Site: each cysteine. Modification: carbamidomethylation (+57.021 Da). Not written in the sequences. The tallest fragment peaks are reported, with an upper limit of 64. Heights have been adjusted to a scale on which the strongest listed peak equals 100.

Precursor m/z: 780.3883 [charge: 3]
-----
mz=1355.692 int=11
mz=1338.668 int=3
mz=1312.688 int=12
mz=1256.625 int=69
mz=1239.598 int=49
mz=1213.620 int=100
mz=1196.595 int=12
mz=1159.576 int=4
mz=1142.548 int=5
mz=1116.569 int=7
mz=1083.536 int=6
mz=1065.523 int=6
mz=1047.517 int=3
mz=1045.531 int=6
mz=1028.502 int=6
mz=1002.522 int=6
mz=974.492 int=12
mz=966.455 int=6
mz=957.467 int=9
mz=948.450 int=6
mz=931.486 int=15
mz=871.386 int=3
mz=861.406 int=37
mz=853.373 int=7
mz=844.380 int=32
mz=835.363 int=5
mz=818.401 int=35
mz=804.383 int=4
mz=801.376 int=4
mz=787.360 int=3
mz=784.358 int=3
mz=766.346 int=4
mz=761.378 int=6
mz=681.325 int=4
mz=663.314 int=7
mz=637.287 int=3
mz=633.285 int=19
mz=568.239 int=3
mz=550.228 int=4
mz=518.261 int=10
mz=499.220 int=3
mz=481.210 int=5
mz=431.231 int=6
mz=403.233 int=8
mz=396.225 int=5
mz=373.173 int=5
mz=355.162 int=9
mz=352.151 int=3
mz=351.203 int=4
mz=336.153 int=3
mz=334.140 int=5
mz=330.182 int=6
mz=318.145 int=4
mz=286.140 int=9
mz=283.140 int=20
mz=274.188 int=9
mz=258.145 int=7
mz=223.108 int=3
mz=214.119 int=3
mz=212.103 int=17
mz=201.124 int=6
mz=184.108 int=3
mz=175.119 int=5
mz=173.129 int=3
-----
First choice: DGISYTFSIVPNALGK(+43.01)DDEVR
Confidence in the match: 90%
Also possible: n/a
Mods: carbamylation on K16; Molecular formula: C102H159N27O36; Precursor mass error: -0.4 ppm; Explained intensity: 62%; Bond coverage: 17 of 20; Residues the ladder does not order: D1-I3, Y5-T6
Ion assignments:
-----
mz=1355.692 int=11 (y12)
mz=1338.668 int=3 (y12-NH3)
mz=1312.688 int=12 (unassigned)
mz=1256.625 int=69 (y11)
mz=1239.598 int=49 (y11-NH3)
mz=1213.620 int=100 (unassigned)
mz=1196.595 int=12 (unassigned)
mz=1159.576 int=4 (y10)
mz=1142.548 int=5 (y10-NH3)
mz=1116.569 int=7 (unassigned)
mz=1083.536 int=6 (b10)
mz=1065.523 int=6 (b10-H2O)
mz=1047.517 int=3 (unassigned)
mz=1045.531 int=6 (y9)
mz=1028.502 int=6 (y9-NH3)
mz=1002.522 int=6 (unassigned)
mz=974.492 int=12 (y8)
mz=966.455 int=6 (b9-H2O)
mz=957.467 int=9 (y8-NH3)
mz=948.450 int=6 (unassigned)
mz=931.486 int=15 (unassigned)
mz=871.386 int=3 (b8)
mz=861.406 int=37 (y7)
mz=853.373 int=7 (b8-H2O)
mz=844.380 int=32 (y7-NH3)
mz=835.363 int=5 (unassigned)
mz=818.401 int=35 (unassigned)
mz=804.383 int=4 (y6)
mz=801.376 int=4 (unassigned)
mz=787.360 int=3 (y6-NH3)
mz=784.358 int=3 (b7)
mz=766.346 int=4 (b7-H2O)
mz=761.378 int=6 (unassigned)
mz=681.325 int=4 (unassigned)
mz=663.314 int=7 (unassigned)
mz=637.287 int=3 (b6)
mz=633.285 int=19 (y5)
mz=568.239 int=3 (unassigned)
mz=550.228 int=4 (unassigned)
mz=518.261 int=10 (y4)
mz=499.220 int=3 (int(SYTF))
mz=481.210 int=5 (unassigned)
mz=431.231 int=6 (unassigned)
mz=403.233 int=8 (y3)
mz=396.225 int=5 (int(PNAL))
mz=373.173 int=5 (b4)
mz=355.162 int=9 (b4-H2O)
mz=352.151 int=3 (int(SYT))
mz=351.203 int=4 (unassigned)
mz=336.153 int=3 (unassigned)
mz=334.140 int=5 (int(SYT-H2O))
mz=330.182 int=6 (unassigned)
mz=318.145 int=4 (unassigned)
mz=286.140 int=9 (b3)
mz=283.140 int=20 (int(PNA))
mz=274.188 int=9 (y2)
mz=258.145 int=7 (a3)
mz=223.108 int=3 (unassigned)
mz=214.119 int=3 (unassigned)
mz=212.103 int=17 (int(PN))
mz=201.124 int=6 (int(IS))
mz=184.108 int=3 (int(PN-CO))
mz=175.119 int=5 (y1)
mz=173.129 int=3 (int(IS-CO))
-----

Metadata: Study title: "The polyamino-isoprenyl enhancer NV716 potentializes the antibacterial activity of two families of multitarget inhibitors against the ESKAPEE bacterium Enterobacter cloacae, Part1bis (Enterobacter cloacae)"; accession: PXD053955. Taxonomy: Enterobacter cloacae. Experimental condition: strain: ATCC 23355; material: cell lysate; extract: streptavidin enrichment of click-labelled proteins. The protease used was trypsin. Spectrometer: Q Exactive Plus. Multiply charged fragments may be listed at their singly charged m/z, since the data were charge-deconvoluted.